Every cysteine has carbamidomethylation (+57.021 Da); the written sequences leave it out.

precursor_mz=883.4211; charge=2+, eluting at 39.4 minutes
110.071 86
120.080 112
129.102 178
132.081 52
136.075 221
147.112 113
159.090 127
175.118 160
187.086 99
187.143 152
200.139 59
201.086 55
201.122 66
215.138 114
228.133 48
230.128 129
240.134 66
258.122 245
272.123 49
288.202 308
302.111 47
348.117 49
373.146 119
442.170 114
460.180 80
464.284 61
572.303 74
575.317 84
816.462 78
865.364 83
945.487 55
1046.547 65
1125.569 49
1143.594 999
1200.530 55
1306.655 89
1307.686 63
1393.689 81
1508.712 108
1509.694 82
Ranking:
- AWDSYPTEQIATDIR, probability 99%
Modified residues: none
Elemental formula: C78H116N20O27
Precursor mass error: -2.4 ppm
Share of listed intensity explained: 65%
Measured neutral mass: 1764.828 Da
Fragment matches: immonium Y 136.075, immonium W 159.090, y1 175.118, a2 230.128, b2 258.122, y2 288.202, internal WD 302.111, b3 373.146, b4-H2O 442.170, b4 460.180, y10²⁺ 572.303, y5 575.317, y7 816.462, y8 945.487, y9 1046.547, y10 1143.594, y11 1306.655, y12 1393.689, y13 1508.712

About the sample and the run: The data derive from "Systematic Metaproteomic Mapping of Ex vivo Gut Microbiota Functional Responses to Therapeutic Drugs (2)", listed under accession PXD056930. Conditions of this sample: organism: human gut metagenome; material: feces (ex vivo cultured gut microbiota). The digesting enzyme was trypsin. Spectra from Orbitrap Exploris 480, fragmentation method HCD.